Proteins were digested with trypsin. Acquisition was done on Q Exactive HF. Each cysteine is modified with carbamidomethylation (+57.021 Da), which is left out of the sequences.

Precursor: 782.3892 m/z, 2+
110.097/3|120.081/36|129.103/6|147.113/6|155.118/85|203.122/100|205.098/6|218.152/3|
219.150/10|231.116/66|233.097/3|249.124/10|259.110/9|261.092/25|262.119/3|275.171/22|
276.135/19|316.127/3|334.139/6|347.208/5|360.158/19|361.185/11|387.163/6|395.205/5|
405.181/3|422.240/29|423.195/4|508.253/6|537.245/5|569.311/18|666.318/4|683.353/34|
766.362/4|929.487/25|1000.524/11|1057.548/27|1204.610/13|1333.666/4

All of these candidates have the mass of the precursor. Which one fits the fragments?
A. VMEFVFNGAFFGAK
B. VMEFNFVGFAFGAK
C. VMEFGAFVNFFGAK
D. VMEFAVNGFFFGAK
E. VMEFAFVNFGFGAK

Pick C, VMEFGAFVNFFGAK. The matched b and y ions number 10 for A, 9 for B, 13 for C, 10 for D and 9 for E.

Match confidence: high
Peak assignments: 203.12 a2 | 231.12 b2 | 120.08 imm F | 683.35 y6 | 422.24 y4 | 1057.55 y10 | 929.49 y8 | 261.09 internal ME | 275.17 y3 | 276.14 internal FGA | 360.16 b3 | 569.31 y5 | 1204.61 y11 | 1000.52 y9 | 361.19 internal FVN | 129.10 y1-H2O | 205.10 internal FG | 508.25 internal FVNF | 147.11 y1 | 334.14 internal EFG | 1333.67 y12 | 666.32 y6-NH3 | 233.10 internal ME-CO | 262.12 internal NF | 218.15 y2 | 316.13 internal EFG-H2O